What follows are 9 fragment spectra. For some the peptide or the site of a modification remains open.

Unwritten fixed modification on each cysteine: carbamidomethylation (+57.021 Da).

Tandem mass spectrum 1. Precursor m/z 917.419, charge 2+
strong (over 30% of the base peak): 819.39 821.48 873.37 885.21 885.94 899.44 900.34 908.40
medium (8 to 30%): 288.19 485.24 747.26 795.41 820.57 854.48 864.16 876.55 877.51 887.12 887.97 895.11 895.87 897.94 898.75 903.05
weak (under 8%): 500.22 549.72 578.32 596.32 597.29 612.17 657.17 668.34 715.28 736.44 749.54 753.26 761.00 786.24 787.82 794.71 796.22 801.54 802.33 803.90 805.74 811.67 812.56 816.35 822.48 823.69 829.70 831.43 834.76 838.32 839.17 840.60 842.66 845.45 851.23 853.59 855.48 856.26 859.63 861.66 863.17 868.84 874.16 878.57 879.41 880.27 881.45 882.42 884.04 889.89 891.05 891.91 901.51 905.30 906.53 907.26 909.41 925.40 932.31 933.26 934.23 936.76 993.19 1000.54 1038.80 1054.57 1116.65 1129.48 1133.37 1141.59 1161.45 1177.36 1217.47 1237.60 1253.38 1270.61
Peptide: no confident match

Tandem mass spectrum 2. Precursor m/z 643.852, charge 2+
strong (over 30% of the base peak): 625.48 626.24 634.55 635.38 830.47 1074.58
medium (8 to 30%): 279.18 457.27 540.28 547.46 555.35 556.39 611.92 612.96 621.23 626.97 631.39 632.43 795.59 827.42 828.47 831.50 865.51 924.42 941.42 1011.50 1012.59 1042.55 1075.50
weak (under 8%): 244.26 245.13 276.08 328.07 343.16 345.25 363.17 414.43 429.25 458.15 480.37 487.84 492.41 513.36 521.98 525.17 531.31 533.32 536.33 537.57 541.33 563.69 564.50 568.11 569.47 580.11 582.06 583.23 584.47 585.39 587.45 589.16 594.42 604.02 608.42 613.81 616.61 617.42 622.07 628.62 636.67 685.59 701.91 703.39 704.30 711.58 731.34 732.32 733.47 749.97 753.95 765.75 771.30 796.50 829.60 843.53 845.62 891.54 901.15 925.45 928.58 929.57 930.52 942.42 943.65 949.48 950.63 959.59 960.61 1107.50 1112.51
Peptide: IVDEPSTSIVAR [probable]
Interpreted peaks: {"y3": 345.25, "a4": 429.25, "b4": 457.27, "b5-H2O": 536.33, "parent-H2O^2": 634.55, "y8": 830.47, "y8 13C": 831.50, "b9-H2O": 924.42, "b9-H2O 13C": 925.45, "y9": 959.59, "y9 13C": 960.61, "y10": 1074.58, "y10 13C": 1075.50, "b11": 1112.51}

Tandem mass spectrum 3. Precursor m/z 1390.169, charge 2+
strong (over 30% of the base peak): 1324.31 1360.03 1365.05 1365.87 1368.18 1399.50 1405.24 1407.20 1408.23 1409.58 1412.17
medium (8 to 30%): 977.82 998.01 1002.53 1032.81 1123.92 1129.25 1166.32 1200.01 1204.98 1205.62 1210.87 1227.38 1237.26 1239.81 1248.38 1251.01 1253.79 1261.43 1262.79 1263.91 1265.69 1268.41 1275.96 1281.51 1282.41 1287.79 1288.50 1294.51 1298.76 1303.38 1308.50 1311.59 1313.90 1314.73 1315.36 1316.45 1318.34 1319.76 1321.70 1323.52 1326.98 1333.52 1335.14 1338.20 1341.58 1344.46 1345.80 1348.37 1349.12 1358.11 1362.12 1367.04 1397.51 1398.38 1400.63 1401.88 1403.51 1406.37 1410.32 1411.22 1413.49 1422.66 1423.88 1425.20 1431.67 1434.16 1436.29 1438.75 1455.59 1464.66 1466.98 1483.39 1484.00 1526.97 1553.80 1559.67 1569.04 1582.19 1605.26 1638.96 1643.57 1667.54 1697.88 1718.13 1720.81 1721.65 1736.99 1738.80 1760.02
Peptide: unassigned

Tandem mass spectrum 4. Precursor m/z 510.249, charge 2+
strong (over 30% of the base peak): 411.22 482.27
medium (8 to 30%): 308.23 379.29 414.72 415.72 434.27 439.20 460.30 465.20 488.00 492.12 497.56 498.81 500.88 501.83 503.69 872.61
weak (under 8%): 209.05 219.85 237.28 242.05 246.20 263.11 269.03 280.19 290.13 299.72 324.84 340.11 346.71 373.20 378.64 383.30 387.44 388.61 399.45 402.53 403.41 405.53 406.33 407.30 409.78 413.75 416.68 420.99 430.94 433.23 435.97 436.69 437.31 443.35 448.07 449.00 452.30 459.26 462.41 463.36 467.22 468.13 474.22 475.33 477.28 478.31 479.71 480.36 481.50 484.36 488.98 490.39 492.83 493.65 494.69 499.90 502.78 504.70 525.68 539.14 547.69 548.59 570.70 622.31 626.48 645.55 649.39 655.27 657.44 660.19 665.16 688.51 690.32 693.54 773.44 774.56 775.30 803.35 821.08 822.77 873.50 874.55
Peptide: not identified

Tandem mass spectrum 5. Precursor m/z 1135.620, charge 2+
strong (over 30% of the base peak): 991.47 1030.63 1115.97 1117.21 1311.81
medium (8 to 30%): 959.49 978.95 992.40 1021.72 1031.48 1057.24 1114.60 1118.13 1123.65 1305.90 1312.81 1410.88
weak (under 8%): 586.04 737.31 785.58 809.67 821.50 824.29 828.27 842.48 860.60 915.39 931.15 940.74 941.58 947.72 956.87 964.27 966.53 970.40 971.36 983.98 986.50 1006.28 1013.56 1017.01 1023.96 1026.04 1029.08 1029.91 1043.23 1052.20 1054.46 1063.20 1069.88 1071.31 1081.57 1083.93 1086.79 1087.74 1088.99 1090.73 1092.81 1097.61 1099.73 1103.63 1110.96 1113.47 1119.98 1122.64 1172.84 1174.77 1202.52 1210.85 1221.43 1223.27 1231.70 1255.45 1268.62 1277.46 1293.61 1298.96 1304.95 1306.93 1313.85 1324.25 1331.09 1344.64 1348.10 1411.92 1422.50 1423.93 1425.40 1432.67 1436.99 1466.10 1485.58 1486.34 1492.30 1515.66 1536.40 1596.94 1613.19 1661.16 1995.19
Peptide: FGGDSPLSVVPVLTQGEVVIEK [uncertain]
Interpreted peaks: {"b9-H2O": 842.48, "b9": 860.60, "b10-H2O": 941.58, "b10": 959.49, "y10-H2O": 1097.61, "y10": 1115.97, "b13": 1268.62, "y12": 1311.81, "y12 13C": 1312.81, "y13": 1410.88, "y13 13C": 1411.92, "y15": 1596.94, "b20": 1995.19}

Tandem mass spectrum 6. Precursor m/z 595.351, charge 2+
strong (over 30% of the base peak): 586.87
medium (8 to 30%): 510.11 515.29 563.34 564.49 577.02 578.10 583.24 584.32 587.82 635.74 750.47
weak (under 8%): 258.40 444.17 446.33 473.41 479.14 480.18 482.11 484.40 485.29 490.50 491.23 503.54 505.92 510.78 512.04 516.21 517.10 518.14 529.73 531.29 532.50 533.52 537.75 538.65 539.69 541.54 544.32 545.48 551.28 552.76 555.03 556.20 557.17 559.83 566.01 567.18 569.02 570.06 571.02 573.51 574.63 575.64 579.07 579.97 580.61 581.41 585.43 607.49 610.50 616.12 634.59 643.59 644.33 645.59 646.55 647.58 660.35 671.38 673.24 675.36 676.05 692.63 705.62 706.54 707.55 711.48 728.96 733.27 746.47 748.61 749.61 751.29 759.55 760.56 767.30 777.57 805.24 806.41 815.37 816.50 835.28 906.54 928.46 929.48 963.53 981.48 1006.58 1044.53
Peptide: unassigned

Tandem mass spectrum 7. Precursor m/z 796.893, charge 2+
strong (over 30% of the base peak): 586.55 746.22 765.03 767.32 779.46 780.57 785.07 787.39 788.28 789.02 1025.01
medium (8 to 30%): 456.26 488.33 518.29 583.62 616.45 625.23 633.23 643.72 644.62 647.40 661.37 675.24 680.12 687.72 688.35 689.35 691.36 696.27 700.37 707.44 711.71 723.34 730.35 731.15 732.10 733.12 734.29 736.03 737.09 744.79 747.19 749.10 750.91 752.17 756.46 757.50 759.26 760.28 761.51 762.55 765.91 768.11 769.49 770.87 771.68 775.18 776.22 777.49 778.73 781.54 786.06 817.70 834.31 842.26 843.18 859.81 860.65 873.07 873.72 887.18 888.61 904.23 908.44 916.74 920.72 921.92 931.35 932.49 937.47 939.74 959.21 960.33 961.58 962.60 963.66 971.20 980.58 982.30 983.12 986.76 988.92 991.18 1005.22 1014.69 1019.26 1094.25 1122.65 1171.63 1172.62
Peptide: unknown

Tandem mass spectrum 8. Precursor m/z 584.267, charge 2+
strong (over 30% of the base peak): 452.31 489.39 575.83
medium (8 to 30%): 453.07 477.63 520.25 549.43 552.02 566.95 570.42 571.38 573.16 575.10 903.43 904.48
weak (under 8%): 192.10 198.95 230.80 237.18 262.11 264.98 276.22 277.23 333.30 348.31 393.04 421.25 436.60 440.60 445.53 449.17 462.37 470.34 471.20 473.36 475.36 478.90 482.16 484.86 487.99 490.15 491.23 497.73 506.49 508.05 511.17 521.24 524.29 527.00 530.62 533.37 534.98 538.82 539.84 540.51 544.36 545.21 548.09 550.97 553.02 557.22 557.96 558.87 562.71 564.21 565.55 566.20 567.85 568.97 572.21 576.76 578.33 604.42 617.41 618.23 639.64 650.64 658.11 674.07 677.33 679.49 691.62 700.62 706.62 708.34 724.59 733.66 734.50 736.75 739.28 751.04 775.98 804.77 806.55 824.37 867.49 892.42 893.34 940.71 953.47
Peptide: no confident match

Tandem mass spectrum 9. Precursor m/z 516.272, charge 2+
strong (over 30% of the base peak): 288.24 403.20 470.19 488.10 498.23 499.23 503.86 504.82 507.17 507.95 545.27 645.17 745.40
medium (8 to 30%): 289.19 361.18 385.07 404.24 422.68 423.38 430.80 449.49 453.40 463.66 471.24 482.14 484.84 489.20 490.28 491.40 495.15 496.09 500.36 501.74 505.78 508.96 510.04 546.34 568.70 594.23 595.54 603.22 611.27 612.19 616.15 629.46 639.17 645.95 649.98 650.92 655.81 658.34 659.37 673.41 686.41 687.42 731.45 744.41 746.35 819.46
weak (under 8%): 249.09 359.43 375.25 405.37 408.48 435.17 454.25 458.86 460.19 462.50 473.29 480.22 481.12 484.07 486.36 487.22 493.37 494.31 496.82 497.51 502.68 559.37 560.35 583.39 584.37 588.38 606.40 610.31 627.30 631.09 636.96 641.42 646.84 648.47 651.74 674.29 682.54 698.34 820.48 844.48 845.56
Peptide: unassigned

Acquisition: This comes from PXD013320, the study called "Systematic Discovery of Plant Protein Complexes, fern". The sample is from Ceratopteris richardii. The protein sample was treated with trypsin for digestion. Mass spectrometer used: Orbitrap Fusion. Fragment m/z values are accurate only to about 0.5.